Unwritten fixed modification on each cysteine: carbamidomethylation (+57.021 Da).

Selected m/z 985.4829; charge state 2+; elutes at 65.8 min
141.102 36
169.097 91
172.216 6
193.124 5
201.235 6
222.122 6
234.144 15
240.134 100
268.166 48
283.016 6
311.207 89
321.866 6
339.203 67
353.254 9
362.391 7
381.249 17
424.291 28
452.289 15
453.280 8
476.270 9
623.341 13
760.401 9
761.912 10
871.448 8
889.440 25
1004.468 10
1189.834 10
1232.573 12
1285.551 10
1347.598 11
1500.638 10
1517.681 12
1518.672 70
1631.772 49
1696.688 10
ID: APAVLGNN(+0.98)EVDEHFELSK (probable) or APAVLGN(+0.98)NEVDEHFELSK (outside chance)
PTMs: deamidation on N8
Chemical formula: C86H132N22O31
Calculated monoisotopic mass: 1968.9429 Da
Precursor error: +4.2 ppm
Intensity explained: 86%
Bonds covered: 12 of 17
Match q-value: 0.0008
Protein match: Alkyl hydroperoxide reductase C (ahpC, P21762)
Residues: 12-29
Protein's organism: Helicobacter pylori
Measured neutral mass: 1968.951 Da
Residues the ladder does not order: A1-P2, G6-N7, E9-V10, E15-L16, S17-K18
Fragment ions, taking the likeliest candidate:
141.10: a2
169.10: b2
222.12: b3-H2O
234.14: y2
240.13: b3
268.17: int(PAV)
311.21: a4
339.20: b4
381.25: int(PAVL)
424.29: a5
452.29: b5
476.27: y4
623.34: b7
760.40: y6
889.44: y7
1004.47: y8
1232.57: y10
1347.60: b13
1500.64: y13-H2O
1518.67: y13
1631.77: y14

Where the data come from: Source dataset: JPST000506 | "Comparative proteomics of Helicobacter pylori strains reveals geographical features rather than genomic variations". Protease: trypsin.